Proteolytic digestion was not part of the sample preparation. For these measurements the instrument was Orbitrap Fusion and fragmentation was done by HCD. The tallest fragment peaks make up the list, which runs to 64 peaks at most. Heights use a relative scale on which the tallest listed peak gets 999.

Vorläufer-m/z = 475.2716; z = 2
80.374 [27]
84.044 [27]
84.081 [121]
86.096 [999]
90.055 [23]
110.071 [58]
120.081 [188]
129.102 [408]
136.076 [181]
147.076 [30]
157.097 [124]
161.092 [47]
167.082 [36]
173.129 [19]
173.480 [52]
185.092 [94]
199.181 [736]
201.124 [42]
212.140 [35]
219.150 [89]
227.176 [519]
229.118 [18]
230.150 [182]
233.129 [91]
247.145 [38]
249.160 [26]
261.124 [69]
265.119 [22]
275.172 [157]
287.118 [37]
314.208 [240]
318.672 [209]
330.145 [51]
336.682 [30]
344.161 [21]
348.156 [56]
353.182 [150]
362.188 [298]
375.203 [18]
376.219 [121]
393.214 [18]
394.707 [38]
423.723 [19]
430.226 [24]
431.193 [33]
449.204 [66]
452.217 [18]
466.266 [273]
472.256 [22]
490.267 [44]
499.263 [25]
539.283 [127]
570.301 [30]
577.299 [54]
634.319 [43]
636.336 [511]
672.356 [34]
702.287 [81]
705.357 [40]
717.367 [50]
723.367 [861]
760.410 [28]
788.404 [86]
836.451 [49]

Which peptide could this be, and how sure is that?
LLSPYTKGA, almost certain, 99%

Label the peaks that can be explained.
90.055 y1 | 147.076 y2 | 275.172 y3 | 376.219 y4 | 539.283 y5 | 636.336 y6 | 318.672 y6²⁺ | 723.367 y7 | 362.188 y7²⁺ | 836.451 y8 | 227.176 b2 | 314.208 b3 | 705.357 y7-H2O | 353.182 y7-H2O²⁺ | 199.181 a2 | 466.266 precursor-H2O²⁺ | 157.097 int(SP-CO) | 167.082 int(SP-H2O) | 173.129 int(LS-CO) | 185.092 int(SP) | 201.124 int(LS) | 212.140 int(TK-H2O) | 230.150 int(TK) | 233.129 int(PY-CO) | 261.124 int(PY) | 265.119 int(YT) | 330.145 int(SPY-H2O) | 348.156 int(SPY) | 375.203 int(YTK-H2O) | 393.214 int(YTK) | 449.204 int(SPYT) | 490.267 int(PYTK) | 84.081 K-NH3 immonium | 86.096 L/I immonium | 136.076 Y immonium